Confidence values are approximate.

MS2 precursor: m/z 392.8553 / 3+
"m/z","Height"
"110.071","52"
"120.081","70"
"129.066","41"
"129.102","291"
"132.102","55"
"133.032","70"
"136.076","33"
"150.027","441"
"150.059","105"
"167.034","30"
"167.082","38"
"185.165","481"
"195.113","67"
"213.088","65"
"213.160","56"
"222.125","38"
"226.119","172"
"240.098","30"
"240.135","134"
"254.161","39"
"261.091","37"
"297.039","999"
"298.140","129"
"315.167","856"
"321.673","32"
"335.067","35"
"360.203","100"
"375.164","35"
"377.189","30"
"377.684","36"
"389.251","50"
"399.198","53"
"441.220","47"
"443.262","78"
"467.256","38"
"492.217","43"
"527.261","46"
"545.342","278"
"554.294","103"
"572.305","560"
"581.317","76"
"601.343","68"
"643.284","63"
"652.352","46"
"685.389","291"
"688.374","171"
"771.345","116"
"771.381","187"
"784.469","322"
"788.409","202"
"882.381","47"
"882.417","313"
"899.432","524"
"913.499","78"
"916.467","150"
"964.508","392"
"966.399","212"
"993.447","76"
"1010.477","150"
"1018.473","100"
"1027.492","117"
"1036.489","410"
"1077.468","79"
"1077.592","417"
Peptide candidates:
- KPREMEQQM, probability 0.95
Molecular formula: C47H81N15O16S2
Share of listed intensity explained: 15%
Cleavages seen: 4 of 8
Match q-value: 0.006
Protein: Carnitine O-palmitoyltransferase 1, liver isoform (CPT1A, P50416)
Protein positions: 355-363
Taxon: Homo sapiens
Observed mass: 1175.544 Da
Explained peaks: 150.059: y1, 321.673: b5(2+), 771.381: b6, 899.432: b7, 1027.492: b8, 261.091: y2-17, 377.189: b6-18(2+), 377.684: b6-17(2+), 882.417: b7-17, 441.220: b7-18(2+), 1010.477: b8-17

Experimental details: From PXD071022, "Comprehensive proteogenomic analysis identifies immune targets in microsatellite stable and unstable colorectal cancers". The sample analysed here came from Homo sapiens. Conditions of this sample: material: primary tumor tissue (colon); clinical group: colorectal adenocarcinoma; extract: HLA class I peptides (W6/32 immunoprecipitation). Digestion enzyme: none used. Tandem mass spectra were obtained on Orbitrap Ascend.